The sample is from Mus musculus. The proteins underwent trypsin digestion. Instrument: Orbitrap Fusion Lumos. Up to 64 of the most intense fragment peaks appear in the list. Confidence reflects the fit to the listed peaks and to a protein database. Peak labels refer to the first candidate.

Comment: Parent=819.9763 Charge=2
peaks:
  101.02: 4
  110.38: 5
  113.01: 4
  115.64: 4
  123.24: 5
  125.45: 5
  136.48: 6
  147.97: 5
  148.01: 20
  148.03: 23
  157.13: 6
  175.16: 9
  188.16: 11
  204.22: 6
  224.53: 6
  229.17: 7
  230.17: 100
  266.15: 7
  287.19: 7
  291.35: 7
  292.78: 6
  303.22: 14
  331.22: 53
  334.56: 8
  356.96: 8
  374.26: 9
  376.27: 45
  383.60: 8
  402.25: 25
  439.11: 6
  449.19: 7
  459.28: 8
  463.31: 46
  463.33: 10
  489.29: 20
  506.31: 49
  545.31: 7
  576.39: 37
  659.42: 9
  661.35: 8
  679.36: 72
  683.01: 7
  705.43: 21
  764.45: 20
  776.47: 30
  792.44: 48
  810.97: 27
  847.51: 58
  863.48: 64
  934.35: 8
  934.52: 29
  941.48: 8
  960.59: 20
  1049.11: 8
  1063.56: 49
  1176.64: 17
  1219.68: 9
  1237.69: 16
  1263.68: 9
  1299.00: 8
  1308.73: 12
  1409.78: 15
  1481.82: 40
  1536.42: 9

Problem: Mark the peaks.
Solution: 376.27 -> y1 +K(tmt), 463.31 -> y2 +S, 576.39 -> y3 +L, 705.43 -> y4 +E, 776.47 -> y5 +A, 847.51 -> y6 +A, 960.59 -> y7 +L, 1237.69 -> y9 +SW(kyn), 1308.73 -> y10 +A, 331.22 -> b1 +(tmt)-T, 402.25 -> b2 +A, 489.29 -> b3 +S, 679.36 -> b4 +W(kyn), 792.44 -> b5 +L, 863.48 -> b6 +A, 934.52 -> b7 +A, 1063.56 -> b8 +E, 1176.64 -> b9 +L, 1263.68 -> b10 +S, 1219.68 -> y9-H2O, 661.35 -> b4-H2O, 303.22 -> a1, 374.26 -> a2, 764.45 -> a5, 810.97 -> precursor-H2O(2+), 230.17 -> intact tag

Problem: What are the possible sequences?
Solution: (tmt)-TASW(kyn)LAAELSK(tmt) (0.90)

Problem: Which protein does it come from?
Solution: ATP-dependent RNA helicase DDX19A (Ddx19a, Q61655), residues 344 to 354; the same sequence is also encoded elsewhere (other genes: 1).